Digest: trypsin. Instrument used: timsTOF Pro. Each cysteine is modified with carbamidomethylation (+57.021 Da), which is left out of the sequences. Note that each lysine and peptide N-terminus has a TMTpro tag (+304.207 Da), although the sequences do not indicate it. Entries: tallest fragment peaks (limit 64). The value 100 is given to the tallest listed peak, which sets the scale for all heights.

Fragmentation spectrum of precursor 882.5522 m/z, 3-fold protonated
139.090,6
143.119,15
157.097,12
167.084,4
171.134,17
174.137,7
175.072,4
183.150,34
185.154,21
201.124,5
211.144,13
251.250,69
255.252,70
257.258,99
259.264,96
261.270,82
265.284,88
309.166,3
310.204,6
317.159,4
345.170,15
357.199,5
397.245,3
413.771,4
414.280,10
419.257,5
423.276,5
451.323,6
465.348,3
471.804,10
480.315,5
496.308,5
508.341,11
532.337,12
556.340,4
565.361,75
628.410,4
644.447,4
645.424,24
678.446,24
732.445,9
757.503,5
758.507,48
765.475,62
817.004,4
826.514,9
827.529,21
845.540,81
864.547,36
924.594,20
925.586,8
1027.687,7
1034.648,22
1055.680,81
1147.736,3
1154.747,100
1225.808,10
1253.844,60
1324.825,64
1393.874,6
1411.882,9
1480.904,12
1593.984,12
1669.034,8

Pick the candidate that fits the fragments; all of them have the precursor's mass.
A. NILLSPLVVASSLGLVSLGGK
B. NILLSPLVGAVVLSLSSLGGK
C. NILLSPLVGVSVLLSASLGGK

Best fit: A
Matched b and y ion counts: 17 for A, 12 for B and 12 for C.

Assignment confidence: confident, 99%
Assignments:
b8	1154.747
b5	845.540
b7	1055.680
y3	565.361
y5	765.475
b4	758.507
y6	864.547
int PL-CO	183.150
b3	645.424
y4	678.446
y8	1034.648
b5-H2O	827.529
int PL	211.144
b2	532.337
b13-H2O	1593.984
b12-H2O	1480.904
y2	508.341
b11	1411.882
b14	1669.034
a7	1027.687
y1	451.323
b11-H2O	1393.874
b1	419.257
int LS	201.124
y7-H2O^2	480.315
int SS	175.072
y9	1147.736
int SPLV	397.245